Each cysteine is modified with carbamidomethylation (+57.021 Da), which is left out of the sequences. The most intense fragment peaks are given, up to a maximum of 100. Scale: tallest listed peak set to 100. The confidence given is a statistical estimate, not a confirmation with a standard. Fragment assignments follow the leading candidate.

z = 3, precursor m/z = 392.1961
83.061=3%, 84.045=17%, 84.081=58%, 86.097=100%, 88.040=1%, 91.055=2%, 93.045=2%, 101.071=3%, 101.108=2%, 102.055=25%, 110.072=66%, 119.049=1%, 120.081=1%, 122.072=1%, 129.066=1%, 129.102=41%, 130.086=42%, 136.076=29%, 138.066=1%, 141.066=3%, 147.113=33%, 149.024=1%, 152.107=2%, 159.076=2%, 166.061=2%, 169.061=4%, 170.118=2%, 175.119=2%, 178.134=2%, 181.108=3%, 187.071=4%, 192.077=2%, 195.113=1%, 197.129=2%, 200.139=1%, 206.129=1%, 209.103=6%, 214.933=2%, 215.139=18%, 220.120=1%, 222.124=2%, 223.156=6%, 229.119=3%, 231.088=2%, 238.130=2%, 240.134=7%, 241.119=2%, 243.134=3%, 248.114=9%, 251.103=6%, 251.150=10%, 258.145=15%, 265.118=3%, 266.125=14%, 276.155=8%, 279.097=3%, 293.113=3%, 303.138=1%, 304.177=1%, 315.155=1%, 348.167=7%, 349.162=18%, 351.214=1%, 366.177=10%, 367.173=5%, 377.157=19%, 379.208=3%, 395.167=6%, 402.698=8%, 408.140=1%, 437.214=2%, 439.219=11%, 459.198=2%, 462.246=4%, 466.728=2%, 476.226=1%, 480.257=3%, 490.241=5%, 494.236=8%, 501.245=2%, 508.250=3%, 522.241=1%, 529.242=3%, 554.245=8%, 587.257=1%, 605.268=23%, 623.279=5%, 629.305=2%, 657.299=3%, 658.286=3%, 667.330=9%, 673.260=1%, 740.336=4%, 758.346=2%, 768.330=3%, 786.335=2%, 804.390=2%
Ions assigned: 147.113 y1 +K; 276.155 y2 +E; 439.219 y3 +Y; 554.245 y4 +D; 667.330 y5 +L; 804.390 y6 +H; 402.698 y6^2+; 466.728 y8^2+ +GA; 243.134 b2 +LE; 508.250 b5 +GAH; 129.102 y1-H2O; 130.086 y1-NH3; 258.145 y2-H2O; 522.241 y9-H2O^2+; 490.241 b5-H2O; 215.139 a2; 480.257 a5; 101.071 internal-GA-CO; 129.066 internal-GA; 159.076 internal-EG-CO; 169.061 internal-EG-H2O; 181.108 internal-AH-CO; 187.071 internal-EG; 209.103 internal-AH; 223.156 internal-HL-CO; 229.119 internal-LD; 251.103 internal-DY-CO; 251.150 internal-HL; 265.118 internal-YE-CO; 266.125 internal-GAH; 279.097 internal-DY; 293.113 internal-YE; 366.177 internal-HLD; 379.208 internal-GAHL; 395.167 internal-EGAH; 408.140 internal-DYE; 437.214 internal-AHLD; 529.242 internal-HLDY; 84.045 imm(E-H2O); 84.081 imm(K-NH3); 86.097 imm(L/I); 88.040 imm(D); 101.108 imm(K); 102.055 imm(E); 110.072 imm(H); 136.076 imm(Y)
Call: LEGAHLDYEK - almost certain
Molecular formula: C52H79N13O18
Calculated monoisotopic mass: 1173.5666 Da
Precursor mass error: -0.1 ppm
Matched intensity: 77%
Protein match: DNA-directed RNA polymerase subunit epsilon (rpoY, Q931U1)
Location: 51-60
Species: Staphylococcus aureus

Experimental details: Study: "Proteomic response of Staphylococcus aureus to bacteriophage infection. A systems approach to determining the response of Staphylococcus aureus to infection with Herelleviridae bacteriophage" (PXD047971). Source organism: Staphylococcus aureus. Sample conditions: strain: SA191REV (sequence type 239); material: cells; medium: LB. Digestion was done with trypsin. Acquired on Q Exactive HF.